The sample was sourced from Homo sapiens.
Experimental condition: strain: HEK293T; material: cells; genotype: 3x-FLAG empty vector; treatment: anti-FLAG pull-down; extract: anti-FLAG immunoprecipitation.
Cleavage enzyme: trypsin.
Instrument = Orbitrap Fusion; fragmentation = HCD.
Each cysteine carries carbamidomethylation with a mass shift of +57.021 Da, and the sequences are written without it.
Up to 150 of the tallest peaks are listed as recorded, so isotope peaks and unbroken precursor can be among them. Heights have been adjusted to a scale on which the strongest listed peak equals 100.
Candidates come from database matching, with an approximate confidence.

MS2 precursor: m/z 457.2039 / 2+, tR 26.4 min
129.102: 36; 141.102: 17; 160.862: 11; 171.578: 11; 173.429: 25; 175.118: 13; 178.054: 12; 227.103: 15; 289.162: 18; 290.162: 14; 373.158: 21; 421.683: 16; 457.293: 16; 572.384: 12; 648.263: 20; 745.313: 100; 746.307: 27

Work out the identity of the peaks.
{"175.118": "y1", "289.162": "y2", "648.263": "y5", "745.313": "y6", "373.158": "y6²⁺", "421.683": "y7²⁺", "141.102": "a2", "227.103": "int(PE)"}

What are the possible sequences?
- APPEDDNR | high

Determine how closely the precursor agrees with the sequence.
The deviation from the calculated m/z of 457.2041 is -0.5 ppm.

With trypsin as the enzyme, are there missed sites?
No site was missed.

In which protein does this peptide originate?
CCR4-NOT transcription complex subunit 1 (CNOT1, A5YKK6), residues 436 to 443.